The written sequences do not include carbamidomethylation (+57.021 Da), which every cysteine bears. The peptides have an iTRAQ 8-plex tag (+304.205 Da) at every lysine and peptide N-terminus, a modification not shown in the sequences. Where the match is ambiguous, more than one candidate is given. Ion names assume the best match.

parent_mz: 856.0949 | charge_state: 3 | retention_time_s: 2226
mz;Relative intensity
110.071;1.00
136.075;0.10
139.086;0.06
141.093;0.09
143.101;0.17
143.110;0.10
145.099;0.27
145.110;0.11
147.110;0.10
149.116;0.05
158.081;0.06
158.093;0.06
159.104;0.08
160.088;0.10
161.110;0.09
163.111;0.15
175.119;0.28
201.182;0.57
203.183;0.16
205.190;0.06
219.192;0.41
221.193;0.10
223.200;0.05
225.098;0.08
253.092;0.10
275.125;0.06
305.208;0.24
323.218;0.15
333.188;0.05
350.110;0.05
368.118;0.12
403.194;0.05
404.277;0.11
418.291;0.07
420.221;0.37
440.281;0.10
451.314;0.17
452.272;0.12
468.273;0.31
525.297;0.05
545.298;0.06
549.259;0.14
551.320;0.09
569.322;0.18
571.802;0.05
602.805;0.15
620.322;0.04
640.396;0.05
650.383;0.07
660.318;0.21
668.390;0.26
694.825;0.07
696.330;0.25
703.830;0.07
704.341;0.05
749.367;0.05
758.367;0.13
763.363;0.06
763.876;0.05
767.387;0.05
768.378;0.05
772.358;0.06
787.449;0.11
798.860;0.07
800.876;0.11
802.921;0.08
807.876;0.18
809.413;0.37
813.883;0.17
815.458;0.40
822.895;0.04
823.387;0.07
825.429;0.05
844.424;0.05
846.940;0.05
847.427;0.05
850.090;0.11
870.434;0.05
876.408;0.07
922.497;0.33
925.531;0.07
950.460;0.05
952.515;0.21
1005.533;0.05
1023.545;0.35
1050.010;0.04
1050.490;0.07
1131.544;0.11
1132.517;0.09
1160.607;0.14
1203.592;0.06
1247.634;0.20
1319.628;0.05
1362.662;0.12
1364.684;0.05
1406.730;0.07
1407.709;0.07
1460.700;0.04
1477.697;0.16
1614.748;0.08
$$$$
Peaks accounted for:
m/z 175.119: y1 +R
m/z 333.188: y3 +GT
m/z 420.221: y4 +S
m/z 549.259: y5 +E
m/z 696.330: y6 +F
m/z 809.413: y7 +L
m/z 922.497: y8 +I
m/z 1023.545: y9 +T
m/z 1160.607: y10 +H
m/z 1247.634: y11 +S
m/z 1362.662: y12 +D
m/z 1477.697: y13 +D
m/z 1614.748: y14 +H
m/z 807.876: y14²⁺
m/z 876.408: y15²⁺ +H
m/z 468.273: b1 +Y
m/z 569.322: b2 +T
m/z 668.390: b3 +V
m/z 815.458: b4 +F
m/z 952.515: b5 +H
m/z 602.805: b7²⁺ +HD
m/z 1319.628: b8 +D
m/z 660.318: b8²⁺
m/z 703.830: b9²⁺ +S
m/z 772.358: b10²⁺ +H
m/z 822.895: b11²⁺ +T
m/z 158.093: y1-NH3
m/z 403.194: y4-NH3
m/z 1005.533: y9-H2O
m/z 571.802: y10-H2O²⁺
m/z 650.383: b3-H2O
m/z 694.825: b9-H2O²⁺
m/z 763.363: b10-H2O²⁺
m/z 813.883: b11-H2O²⁺
m/z 440.281: a1
m/z 640.396: a3
m/z 850.090: precursor-H2O³⁺
m/z 225.098: SH internal
m/z 253.092: HD internal
m/z 275.125: HH internal
m/z 368.118: HDD internal
m/z 110.071: imm. H
m/z 136.075: imm. Y
ID: YTVFHHDDSHTILFESGTR (confidence 99%)
Theoretical neutral mass: 2565.2555 Da; Mass error: +2.9 ppm; Intensity explained: 56%; Backbone bonds with an ion: 17 of 18; Protein match: Hemolymph clottable protein (C7M84_016267, A0A423SNP0); Residues whose order the peaks leave open: G17-T18

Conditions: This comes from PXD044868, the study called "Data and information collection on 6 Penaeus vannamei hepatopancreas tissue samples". Organism of origin: Penaeus vannamei. Experimental condition: material: hepatopancreas; treatment: white spot syndrome virus infection; time: 12 h post infection. The digesting enzyme was trypsin. MS instrument: Q Exactive HF.